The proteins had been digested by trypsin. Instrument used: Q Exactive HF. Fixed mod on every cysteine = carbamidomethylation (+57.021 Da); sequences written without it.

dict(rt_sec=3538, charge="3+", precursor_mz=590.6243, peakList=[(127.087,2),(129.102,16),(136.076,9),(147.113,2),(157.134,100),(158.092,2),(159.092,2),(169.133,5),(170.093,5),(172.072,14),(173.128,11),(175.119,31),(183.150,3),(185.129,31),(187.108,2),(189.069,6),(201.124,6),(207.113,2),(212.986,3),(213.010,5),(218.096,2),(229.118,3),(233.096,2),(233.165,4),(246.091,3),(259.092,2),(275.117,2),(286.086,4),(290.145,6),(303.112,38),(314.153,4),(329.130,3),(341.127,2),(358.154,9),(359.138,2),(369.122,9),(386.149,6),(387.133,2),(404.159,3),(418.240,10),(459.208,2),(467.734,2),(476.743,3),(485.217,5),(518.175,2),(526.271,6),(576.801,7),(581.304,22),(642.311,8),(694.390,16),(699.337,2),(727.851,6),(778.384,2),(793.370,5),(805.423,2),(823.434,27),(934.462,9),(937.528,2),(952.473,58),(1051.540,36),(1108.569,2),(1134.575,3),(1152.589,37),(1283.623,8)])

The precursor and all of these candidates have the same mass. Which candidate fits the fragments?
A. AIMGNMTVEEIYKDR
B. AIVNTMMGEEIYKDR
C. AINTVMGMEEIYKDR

Best fit: A

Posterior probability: 0.99
Ion assignments:
136.08	imm. Y
157.13	a2
158.09	y1-NH3
172.07	int(GN)
173.13	int(TV-CO)
175.12	y1
185.13	b2
189.07	int(MG)
201.12	int(TV)
218.10	int(NM-CO)
229.12	int(VE)
233.10	int(MT)
246.09	int(NM)
259.09	int(EE)
290.15	y2
303.11	int(MGN)
404.16	int(GNMT)
418.24	y3
459.21	int(TVEE)
467.73	y7-H2O^2
476.74	y7^2
526.27	y8^2
576.80	y9^2
581.30	y4
642.31	y10^2
694.39	y5
699.34	y11^2
727.85	y12^2
793.37	y13^2
805.42	y6-H2O
823.43	y6
934.46	y7-H2O
952.47	y7
1051.54	y8
1134.58	y9-H2O
1152.59	y9
1283.62	y10